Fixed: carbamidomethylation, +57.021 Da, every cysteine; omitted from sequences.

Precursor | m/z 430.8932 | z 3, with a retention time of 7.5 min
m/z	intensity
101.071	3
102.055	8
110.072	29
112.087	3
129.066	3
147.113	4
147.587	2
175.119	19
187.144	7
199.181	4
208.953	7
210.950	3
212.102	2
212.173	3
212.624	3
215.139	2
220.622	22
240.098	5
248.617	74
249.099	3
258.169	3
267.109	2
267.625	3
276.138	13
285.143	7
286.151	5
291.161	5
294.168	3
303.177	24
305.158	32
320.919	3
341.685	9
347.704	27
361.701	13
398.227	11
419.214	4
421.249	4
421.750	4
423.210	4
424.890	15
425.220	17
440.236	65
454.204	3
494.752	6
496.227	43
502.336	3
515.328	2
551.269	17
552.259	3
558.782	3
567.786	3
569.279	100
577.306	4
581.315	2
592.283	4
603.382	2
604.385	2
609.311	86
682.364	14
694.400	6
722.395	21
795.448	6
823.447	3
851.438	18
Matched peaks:
mz,ion
101.07,immonium Q
102.06,immonium E
110.07,immonium H
112.09,immonium R-NH3
147.59,b2++
175.12,y1
220.62,y3++
248.62,b4++
249.10,int EH-H2O
267.11,int EH
276.14,y4-H2O++
285.14,y4++
286.15,y2-NH3
294.17,b2
303.18,y2
305.16,b5++
341.69,y5++
361.70,b6++
398.23,y6++
423.21,y3-NH3
424.89,prec-H2O+++
425.22,prec-NH3+++
440.24,y3
494.75,b8++
496.23,b4
551.27,y4-H2O
558.78,b9++
569.28,y4
577.31,y9++
581.32,a5
592.28,b5-NH3
609.31,b5
682.36,y5
694.40,a6
722.40,b6
795.45,y6
823.45,a7
851.44,b7
Proposed peptide: HRSDLIEHQR
Assignment confidence: 99%
Mods: none
Molecular formula: C53H87N21O17
Theoretical neutral mass: 1289.6589 Da
Mass error: -0.9 ppm
Intensity explained: 86%
Bond coverage: 8 of 9
Protein: Zinc finger protein 623 (ZNF623, O75123)
Residues: 302-311
Organism: Homo sapiens
Residues the ladder does not order: S3-D4

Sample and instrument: The sample is from Homo sapiens. Experimental condition: strain: U2OS; material: cells; method: Q Exactive HF; fraction: F2. The proteins were cleaved with trypsin. These are HCD spectra.